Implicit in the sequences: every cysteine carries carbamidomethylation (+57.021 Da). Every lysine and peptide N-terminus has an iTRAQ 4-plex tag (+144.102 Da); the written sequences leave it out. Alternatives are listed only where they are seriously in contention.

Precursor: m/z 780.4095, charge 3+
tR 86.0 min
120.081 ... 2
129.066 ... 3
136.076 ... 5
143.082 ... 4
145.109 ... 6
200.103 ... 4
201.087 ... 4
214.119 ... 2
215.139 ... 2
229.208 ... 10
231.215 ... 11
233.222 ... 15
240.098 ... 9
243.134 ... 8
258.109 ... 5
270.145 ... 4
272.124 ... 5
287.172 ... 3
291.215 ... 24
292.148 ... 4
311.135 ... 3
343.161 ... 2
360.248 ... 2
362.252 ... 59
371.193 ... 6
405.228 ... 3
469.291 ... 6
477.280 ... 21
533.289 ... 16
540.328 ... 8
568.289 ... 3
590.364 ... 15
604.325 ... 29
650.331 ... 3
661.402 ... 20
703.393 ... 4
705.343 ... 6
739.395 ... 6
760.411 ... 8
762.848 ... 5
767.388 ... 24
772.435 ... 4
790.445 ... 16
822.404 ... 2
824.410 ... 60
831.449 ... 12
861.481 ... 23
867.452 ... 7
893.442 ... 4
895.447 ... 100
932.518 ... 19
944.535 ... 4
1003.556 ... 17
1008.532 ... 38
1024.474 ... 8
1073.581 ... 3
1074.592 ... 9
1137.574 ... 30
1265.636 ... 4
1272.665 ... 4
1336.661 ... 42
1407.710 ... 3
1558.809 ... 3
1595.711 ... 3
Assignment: M[Oxidation]LQAYGALEQAAAAEALDAK (confident)
PTMs: oxidation on M1
Formula: C96[13C]6H167N25[15N]2O33S
Calculated mass: 2338.2082 Da
Share of listed intensity explained: 89%
Bond coverage: 19 of 19
Protein: 4-carboxymuconolactone decarboxylase (E8M63_08940, A0A1D3FE58)
Protein's organism: Neisseria gonorrhoeae
Residues whose order the peaks leave open: none
Annotated peaks: 129.066 (internal GA), 136.076 (immonium Y), 143.082 (internal AA), 145.109 (tag ion), 200.103 (internal QA), 201.087 (internal AE), 214.119 (internal AAA), 215.139 (internal LE-CO), 240.098 (internal EQ-H2O), 243.134 (internal LE), 258.109 (internal EQ), 272.124 (internal AAE), 287.172 (y4-NH3++), 291.215 (y1+), 292.148 (b1+), 343.161 (internal AAAE), 362.252 (y2+), 371.193 (internal LEQ), 405.228 (b2+), 469.291 (b3-CH4SO+), 477.280 (y3+), 533.289 (b3+), 540.328 (b4-CH4SO+), 590.364 (y4+), 604.325 (b4+), 661.402 (y5+), 703.393 (b5-CH4SO+), 739.395 (a5+), 760.411 (b6-CH4SO+), 767.388 (b5+), 772.435 (y6-H2O+), 790.445 (y6+), 824.410 (b6+), 831.449 (b7-CH4SO+), 861.481 (y7+), 867.452 (a7+), 895.447 (b7+), 932.518 (y8+), 944.535 (b8-CH4SO+), 1003.556 (y9+), 1008.532 (b8+), 1073.581 (b9-CH4SO+), 1074.592 (y10+), 1137.574 (b9+), 1265.636 (b10+), 1272.665 (b11-CH4SO+), 1336.661 (b11+), 1407.710 (b12+)

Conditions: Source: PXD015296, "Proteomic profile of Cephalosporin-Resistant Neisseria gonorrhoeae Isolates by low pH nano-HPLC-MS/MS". The sample comes from Neisseria gonorrhoeae. Experimental condition: material: cells; medium: GC agar; time: 20 h growth; extract: whole-cell lysate, tryptic peptides; itraq channels: reference strain ATCC 49226 (114) and three cephalosporin-resistant clinical isolates (115, 116, 117). Cleaved with trypsin. Run on Q Exactive.